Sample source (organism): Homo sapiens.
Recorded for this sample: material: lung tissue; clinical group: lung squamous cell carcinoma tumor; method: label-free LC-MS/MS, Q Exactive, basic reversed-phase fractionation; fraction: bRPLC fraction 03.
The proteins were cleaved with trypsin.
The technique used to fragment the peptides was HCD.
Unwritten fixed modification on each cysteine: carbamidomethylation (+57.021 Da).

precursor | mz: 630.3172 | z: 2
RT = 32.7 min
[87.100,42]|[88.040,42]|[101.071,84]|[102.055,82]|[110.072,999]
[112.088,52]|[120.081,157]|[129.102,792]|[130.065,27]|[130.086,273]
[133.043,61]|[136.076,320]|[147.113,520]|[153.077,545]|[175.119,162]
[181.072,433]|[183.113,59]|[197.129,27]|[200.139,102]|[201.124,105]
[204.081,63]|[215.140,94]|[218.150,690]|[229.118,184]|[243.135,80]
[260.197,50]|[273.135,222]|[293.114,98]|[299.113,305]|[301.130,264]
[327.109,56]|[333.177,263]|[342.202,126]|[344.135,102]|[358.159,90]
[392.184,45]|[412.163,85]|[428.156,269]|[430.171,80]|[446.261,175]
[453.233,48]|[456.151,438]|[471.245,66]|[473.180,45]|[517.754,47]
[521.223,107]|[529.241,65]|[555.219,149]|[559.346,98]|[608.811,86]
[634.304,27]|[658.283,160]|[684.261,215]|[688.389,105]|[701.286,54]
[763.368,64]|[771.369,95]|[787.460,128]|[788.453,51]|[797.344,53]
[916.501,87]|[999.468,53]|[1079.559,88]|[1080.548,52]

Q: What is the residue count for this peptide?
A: 10 residues.

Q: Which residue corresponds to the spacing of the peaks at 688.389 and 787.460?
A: The match is valine (V): gap 99.071, residue mass 99.068.

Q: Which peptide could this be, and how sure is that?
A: (+43.01)-HYEVEILDAK (99%)

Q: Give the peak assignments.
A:
ion	m/z
y1	147.113
y2	218.150
y3	333.177
y4	446.261
y5	559.346
y6	688.389
y7	787.460
y8	916.501
y9	1079.559
b1	181.072
b2	344.135
b3	473.180
b5	701.286
y1-H2O	129.102
y1-NH3	130.086
y2-H2O	200.139
y2-NH3	201.124
a1	153.077
int. EI-CO	215.140
int. EV	229.118
int. EI	243.135
int. YE	293.114
int. VEI	342.202
int. EVE	358.159
int. YEV	392.184
int. EVEI	471.245
int. YEVE	521.223
D immonium	88.040
E immonium	102.055
H immonium	110.072
Y immonium	136.076

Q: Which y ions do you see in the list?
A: y1, y2, y3, y4, y5, y6, y7, y8 and y9.

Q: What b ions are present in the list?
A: b1, b2, b3 and b5.